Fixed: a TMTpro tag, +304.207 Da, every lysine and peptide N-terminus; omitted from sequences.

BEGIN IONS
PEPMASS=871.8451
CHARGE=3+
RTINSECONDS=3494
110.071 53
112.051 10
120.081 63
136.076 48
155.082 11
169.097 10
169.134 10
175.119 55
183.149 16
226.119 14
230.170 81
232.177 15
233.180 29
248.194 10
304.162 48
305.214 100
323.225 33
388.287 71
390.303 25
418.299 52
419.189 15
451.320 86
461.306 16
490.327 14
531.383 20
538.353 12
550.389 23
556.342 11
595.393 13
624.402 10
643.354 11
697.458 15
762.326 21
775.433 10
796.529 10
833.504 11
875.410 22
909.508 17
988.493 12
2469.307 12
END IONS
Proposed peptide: ILPSYRDTITPQQVFVK
Confidence: 0.90
Molecular formula: C109[13C]14H199N25[15N]4O32
Precursor mass error: -2.0 ppm
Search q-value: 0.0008
Protein: Protein PALS2 (PALS2, Q9NZW5)
Protein's organism: Homo sapiens
Peak labels: cleaved tag = 305.214, y1 = 451.320, imm F = 120.081, b1 = 418.299, imm Y = 136.076, a1 = 390.303, y2 = 550.389, b2 = 531.383, b13^2+ = 909.508, y3 = 697.458, y4 = 796.529

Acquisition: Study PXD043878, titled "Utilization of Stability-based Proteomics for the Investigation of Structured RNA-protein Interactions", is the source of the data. The analysed material came from Homo sapiens. LNCaP nuclear lysates treated with RNA ligands; SPROX, TPP or triple helix pulldown; iFASP digestion, TMT 16-plex labelling, offline C18 cleanup; LC-MS/MS on Orbitrap Exploris 480. Sample conditions: strain: LNCaP; material: nuclear lysate. The proteins had been digested by trypsin. Acquisition: HCD on Orbitrap Exploris 480.